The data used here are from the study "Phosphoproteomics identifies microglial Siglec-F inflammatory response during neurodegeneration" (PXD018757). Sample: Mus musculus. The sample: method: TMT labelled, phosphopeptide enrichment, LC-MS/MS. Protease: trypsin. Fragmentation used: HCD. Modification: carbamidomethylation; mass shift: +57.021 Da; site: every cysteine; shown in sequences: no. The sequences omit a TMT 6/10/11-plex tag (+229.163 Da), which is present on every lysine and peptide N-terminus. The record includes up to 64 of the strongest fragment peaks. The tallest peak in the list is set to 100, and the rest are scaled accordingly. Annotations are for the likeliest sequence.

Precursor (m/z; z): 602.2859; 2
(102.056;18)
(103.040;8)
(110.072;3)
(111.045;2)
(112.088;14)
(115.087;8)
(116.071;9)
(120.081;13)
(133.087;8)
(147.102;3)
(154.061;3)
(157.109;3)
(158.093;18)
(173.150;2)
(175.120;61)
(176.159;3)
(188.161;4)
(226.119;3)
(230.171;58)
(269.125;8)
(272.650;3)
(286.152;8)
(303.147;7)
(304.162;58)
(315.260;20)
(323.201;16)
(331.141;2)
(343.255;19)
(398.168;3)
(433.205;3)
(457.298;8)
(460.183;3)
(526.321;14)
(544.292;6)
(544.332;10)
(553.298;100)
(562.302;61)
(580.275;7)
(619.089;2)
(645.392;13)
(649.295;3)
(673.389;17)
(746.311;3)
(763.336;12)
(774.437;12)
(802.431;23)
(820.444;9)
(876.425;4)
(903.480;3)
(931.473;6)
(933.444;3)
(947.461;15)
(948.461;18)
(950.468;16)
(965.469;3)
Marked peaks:
- y(1), 175.120
- y(2), 304.162
- y(3), 433.205
- y(4), 580.275
- b(1), 343.255
- b(2), 457.298
- y(1)-H2O, 157.109
- y(1)-NH3, 158.093
- y(2)-H2O, 286.152
- y(5)-H3PO4, 649.295
- y(6)-H3PO4, 763.336
- b(3)-H3PO4, 526.321
- b(4)-H3PO4, 673.389
- b(5)-H3PO4, 802.431
- b(6)-H3PO4, 931.473
- a(1), 315.260
- parent-H3PO4++, 553.298
- immonium E, 102.056
- immonium R-NH3, 112.088
- immonium F, 120.081
- cleaved tag, 230.171
Peptide call: INS(ph)FEER [0.99]
Molecular formula: C46[13C]4H80N12[15N]O19P | Calculated mass: 1202.5536 Da | Precursor mass error: +3.1 ppm | Explained intensity: 63% | Cleavages seen: 6 of 6 | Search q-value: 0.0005 | Source protein: 6-phosphofructo-2-kinase/fructose-2, 6-biphosphatase 3 splice variant 2 (Pfkfb3, A7UAK5) | Protein positions: 505-511 | Neutral mass: 1202.557 Da